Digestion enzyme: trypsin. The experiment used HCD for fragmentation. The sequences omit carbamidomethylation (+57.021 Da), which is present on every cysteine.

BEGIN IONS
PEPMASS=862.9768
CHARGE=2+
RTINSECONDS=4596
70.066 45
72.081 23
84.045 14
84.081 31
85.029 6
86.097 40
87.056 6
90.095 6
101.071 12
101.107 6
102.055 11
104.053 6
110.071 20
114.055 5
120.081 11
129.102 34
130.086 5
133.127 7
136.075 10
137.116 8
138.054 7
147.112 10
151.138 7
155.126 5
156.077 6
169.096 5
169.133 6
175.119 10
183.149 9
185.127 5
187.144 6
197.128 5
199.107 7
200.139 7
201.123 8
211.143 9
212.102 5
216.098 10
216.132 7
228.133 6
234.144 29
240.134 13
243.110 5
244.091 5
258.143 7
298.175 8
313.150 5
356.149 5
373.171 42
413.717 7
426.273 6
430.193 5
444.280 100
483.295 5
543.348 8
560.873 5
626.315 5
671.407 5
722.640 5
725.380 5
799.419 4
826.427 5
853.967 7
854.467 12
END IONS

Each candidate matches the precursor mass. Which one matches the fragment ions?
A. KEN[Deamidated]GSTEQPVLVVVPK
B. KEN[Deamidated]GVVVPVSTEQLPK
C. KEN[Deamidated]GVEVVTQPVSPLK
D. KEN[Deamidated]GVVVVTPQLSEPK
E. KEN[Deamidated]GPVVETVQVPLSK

Option E: KEN[Deamidated]GPVVETVQVPLSK.

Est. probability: 0.99
Labelled peaks: 147.112 -> y1, 234.144 -> y2, 444.280 -> y4, 543.348 -> y5, 671.407 -> y6, 258.143 -> b2, 373.171 -> b3, 430.193 -> b4, 626.315 -> b6, 725.380 -> b7, 129.102 -> y1-H2O, 130.086 -> y1-NH3, 216.132 -> y2-H2O, 426.273 -> y4-H2O, 240.134 -> b2-H2O, 101.107 -> a1, 853.967 -> prec-H2O²⁺, 854.467 -> prec-NH3²⁺, 169.133 -> int PV-CO, 183.149 -> int PL-CO, 197.128 -> int PV, 200.139 -> int VQ-CO, 201.123 -> int TV, 211.143 -> int PL, 228.133 -> int VQ, 298.175 -> int PLS, 70.066 -> P immonium, 72.081 -> V immonium, 84.045 -> E-H2O immonium, 84.081 -> K-NH3 immonium, 86.097 -> L/I immonium, 101.071 -> Q immonium, 102.055 -> E immonium